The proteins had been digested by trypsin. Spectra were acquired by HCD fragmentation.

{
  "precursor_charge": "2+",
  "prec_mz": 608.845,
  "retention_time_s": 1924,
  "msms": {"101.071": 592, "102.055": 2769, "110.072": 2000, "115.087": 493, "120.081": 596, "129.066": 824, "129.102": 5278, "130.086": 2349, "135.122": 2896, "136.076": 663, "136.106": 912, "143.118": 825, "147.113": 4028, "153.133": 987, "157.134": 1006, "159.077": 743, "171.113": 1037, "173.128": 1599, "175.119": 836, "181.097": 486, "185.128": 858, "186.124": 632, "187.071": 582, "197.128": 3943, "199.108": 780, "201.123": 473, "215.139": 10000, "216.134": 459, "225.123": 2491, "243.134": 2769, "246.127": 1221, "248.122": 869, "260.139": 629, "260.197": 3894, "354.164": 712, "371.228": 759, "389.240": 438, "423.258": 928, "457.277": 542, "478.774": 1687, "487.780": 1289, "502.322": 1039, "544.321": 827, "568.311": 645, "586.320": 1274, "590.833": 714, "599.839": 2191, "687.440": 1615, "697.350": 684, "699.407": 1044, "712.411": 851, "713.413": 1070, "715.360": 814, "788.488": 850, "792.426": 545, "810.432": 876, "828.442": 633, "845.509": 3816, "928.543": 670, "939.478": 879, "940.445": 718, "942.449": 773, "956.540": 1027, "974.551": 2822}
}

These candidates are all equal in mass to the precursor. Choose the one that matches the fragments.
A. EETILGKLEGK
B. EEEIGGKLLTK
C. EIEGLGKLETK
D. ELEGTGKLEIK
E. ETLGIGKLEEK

Candidate D.

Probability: 0.99
Ion assignments:
y1	147.113
y2	260.197
y3	389.240
y4	502.322
y6	687.440
y7	788.488
y8	845.509
y8^2	423.258
y9	974.551
y9^2	487.780
y10^2	544.321
b2	243.134
b7	715.360
b8	828.442
y1-H2O	129.102
y1-NH3	130.086
y3-H2O	371.228
y9-H2O	956.540
y9-H2O^2	478.774
b2-H2O	225.123
b3-H2O	354.164
b7-H2O	697.350
b8-H2O	810.432
b9-H2O	939.478
a1	102.055
a2	215.139
parent-H2O^2	599.839
GT internal	159.077
GK internal	186.124
EG internal	187.071